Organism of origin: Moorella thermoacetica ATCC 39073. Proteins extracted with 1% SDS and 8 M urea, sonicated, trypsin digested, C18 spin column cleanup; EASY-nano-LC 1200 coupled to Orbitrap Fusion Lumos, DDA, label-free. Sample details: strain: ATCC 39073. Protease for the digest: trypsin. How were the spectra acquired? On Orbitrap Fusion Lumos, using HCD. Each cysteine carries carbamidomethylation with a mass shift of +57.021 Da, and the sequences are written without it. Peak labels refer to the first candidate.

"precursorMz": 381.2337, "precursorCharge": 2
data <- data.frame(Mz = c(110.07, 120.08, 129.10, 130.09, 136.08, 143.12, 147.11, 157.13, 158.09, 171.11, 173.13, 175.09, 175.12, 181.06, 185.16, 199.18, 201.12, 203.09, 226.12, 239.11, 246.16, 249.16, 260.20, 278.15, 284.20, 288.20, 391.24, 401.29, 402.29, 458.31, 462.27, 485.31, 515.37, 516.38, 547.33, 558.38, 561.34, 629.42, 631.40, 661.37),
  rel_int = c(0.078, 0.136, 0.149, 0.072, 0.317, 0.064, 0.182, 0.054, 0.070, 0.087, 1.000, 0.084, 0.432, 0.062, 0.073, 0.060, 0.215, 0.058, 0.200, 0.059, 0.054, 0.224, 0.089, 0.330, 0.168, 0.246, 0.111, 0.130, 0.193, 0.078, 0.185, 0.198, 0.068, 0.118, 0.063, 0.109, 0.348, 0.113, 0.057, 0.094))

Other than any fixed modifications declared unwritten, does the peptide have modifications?
No, none.

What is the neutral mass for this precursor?
760.453 Da, where the mass equals 2 times (m/z − 1.00728).

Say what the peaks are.
129.10 = y1-H2O, 130.09 = y1-NH3, 147.11 = y1, 173.13 = a2, 201.12 = b2, 278.15 = y2, 284.20 = int. LVA, 391.24 = y3, 462.27 = y4, 561.34 = y5

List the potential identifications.
  SLVAIMK (confident)

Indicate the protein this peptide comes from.
ABC transporter related protein (Moth_1174, Q2RJA1), residues 219 to 225; it is shared, with other genes numbering 1.

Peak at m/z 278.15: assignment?
The peak at m/z 278.15 is y2: the last 2 residues (MK), charge 1+.

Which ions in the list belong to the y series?
y1, y2, y3, y4 and y5.